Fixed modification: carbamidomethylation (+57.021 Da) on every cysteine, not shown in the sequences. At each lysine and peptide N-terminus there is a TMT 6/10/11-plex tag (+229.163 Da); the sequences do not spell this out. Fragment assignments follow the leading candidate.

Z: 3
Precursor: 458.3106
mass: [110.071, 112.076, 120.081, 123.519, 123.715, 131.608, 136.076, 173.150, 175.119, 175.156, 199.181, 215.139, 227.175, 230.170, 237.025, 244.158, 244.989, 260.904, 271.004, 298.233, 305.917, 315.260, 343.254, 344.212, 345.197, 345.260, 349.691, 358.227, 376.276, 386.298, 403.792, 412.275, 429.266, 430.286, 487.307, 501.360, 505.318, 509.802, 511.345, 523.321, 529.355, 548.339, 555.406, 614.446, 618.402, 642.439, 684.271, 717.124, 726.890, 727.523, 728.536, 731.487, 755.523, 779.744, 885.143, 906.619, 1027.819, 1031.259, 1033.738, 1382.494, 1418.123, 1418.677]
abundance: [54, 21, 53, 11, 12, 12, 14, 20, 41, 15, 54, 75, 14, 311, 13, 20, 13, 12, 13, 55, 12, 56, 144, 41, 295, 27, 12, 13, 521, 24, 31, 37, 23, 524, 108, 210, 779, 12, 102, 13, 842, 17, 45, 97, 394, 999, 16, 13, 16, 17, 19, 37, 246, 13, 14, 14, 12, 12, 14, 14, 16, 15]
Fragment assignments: y1 376.276; y2 505.318; y3 618.402; y4 731.487; b1 343.254; b2 430.286; b3 529.355; b4 642.439; b5 755.523; y2-H2O 487.307; y2-H2O++ 244.158; b2-H2O 412.275; b3-H2O 511.345; a1 315.260; a3 501.360; a4 614.446; a5 727.523; internal LL-CO 199.181; internal LL 227.175; whole tag 230.170
Assignment: LSVLLLEK
How sure: very strong, 99%
Elemental formula: C59[13C]8H119N11[15N]2O16; Precursor error: -0.5 ppm; Matched intensity: 82%; Backbone bonds with an ion: 7 of 7; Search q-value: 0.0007; From protein: Triokinase/FMN cyclase (TKFC, Q3LXA3); Protein positions: 435-442; Organism: Homo sapiens; Precursor neutral mass: 1371.910 Da; Order not fixed by the main ion series: none

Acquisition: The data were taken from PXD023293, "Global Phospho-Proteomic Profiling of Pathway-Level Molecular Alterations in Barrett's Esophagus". Taxon: Homo sapiens. The sample: material: esophageal biopsy; multiplexed: Barrett's esophagus, paired adjacent normal and non-Barrett's control biopsies. Proteins were digested with trypsin. Tandem mass spectra were obtained on Q Exactive HF-X. Multiply charged fragments may be listed at their singly charged m/z, since the data were charge-deconvoluted.